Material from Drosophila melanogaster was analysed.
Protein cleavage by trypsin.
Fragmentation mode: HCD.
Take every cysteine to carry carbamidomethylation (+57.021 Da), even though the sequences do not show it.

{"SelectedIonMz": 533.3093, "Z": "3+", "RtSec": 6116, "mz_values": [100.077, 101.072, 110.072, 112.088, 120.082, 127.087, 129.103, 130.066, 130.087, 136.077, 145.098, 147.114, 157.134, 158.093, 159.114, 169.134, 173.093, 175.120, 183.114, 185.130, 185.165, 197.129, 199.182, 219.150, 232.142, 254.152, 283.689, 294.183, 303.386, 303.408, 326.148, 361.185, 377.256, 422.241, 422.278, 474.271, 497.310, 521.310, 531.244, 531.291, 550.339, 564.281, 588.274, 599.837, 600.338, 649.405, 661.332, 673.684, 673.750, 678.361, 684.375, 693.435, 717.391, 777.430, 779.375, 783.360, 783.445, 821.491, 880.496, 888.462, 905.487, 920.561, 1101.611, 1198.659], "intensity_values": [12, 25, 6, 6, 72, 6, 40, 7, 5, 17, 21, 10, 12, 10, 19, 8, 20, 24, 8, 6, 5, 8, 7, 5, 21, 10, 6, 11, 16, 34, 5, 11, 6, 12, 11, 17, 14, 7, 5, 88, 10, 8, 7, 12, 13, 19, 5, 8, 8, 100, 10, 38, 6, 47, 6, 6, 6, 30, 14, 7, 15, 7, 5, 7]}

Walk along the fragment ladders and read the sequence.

The precursor's neutral mass is 1596.906 Da, given m/z 533.3093 and charge 3+.

y series, read from the C-terminus, starting from water plus a proton (19.018):
y1 175.120: +156.102 = R
y2 232.142: +57.022 = G
y3 361.185: +129.043 = E
y4 474.271: +113.086 = L/I
y5 531.291: +57.020 = G
y6 678.361: +147.070 = F
y7 777.430: +99.069 = V
y8 905.487: +128.057 = Q
y10 1101.611: +196.124 = a gap that fits P + V (order open)
y11 1198.659: +97.048 = P
MH+ exceeds the last y ion by 399.25, corresponding to unidentified residues

Reading the b ions from the N-terminus, with a proton (1.007) as the start:
b2 173.093: +172.086 = a gap that fits A + T (order open)
b 497.310: +324.217 = unidentified residues
b 693.435: +196.125 = a gap that fits P + V (order open)
b 821.491: +128.056 = Q
b 920.561: +99.070 = V

From b 173.093, y 1198.659 and the neutral mass: 227.17 = a gap that fits K + V (order open)

Together the steps give [gap 172.086][gap 227.17]P[gap 196.125]QVFGLEGR, with each open stretch written as its mass. Leu and Ile weigh the same, so both are written L.

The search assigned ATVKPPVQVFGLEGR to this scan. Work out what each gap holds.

AT weighs 172.085, for the gap of 172.086.
VK weighs 227.163, for the gap of 227.17.
PV weighs 196.121, for the gap of 196.125.
Calculated mass 1596.899 Da; observed 1596.906 Da.

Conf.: near certain, 99%
Peak annotations: imm(Q) (101.07), imm(R-NH3) (112.09), imm(F) (120.08), a2 (145.10), y1-NH3 (158.09), PV-CO internal (169.13), b2 (173.09), y1 (175.12), PV internal (197.13), y2 (232.14), b3-H2O (254.15), PPV internal (294.18), y3 (361.19), PPVQ internal (422.24), VKPP internal (422.28), y4 (474.27), b5 (497.31), PPVQV internal (521.31), y5 (531.29), y11²⁺ (599.84), y11²⁺ M+1 (600.34), y6-NH3 (661.33), y6 (678.36), b7 (693.44), y7 (777.43), b8 (821.49), y8-NH3 (888.46), y8 (905.49), b9 (920.56), y10 (1101.61), y11 (1198.66)